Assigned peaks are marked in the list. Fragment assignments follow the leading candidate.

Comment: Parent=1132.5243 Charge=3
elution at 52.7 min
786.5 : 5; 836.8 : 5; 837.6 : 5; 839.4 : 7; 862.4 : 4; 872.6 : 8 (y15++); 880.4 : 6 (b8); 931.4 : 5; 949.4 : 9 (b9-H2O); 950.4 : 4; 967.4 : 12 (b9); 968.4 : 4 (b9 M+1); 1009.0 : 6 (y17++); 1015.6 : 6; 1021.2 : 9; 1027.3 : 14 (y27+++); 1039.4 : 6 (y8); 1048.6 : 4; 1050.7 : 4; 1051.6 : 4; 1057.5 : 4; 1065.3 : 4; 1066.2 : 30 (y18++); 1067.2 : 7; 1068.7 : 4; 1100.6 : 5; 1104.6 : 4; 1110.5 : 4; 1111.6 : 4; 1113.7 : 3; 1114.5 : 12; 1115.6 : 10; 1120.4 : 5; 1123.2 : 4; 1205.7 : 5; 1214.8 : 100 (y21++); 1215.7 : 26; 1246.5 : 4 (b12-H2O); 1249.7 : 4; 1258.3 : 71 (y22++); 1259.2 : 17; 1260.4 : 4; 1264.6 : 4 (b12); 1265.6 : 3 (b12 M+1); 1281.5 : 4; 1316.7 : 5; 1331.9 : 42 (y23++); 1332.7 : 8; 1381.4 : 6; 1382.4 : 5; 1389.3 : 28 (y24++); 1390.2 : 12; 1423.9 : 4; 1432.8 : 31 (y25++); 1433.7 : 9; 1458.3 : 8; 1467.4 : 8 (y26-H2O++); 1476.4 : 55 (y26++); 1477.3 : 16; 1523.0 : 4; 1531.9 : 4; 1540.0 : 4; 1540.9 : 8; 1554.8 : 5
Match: DSIQSSDFSPTVNC(+57.02)LATGSWDSTVHIWDLR at M+1
Certainty: favoured
Competing matches: DSIQSSDFSPTVN(+0.98)C(+57.02)LATGSWDSTVHIWDLR, outside chance
Deamidation and a 13C precursor both add about 1 Da.

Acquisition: Experimental condition: run type: standard; material: synthetic tryptic peptide pool. The spectra come from Orbitrap Fusion ETD, and fragmentation was by CID. The fragment scans are low resolution (about ±0.5 m/z). The peptides are synthetic standards.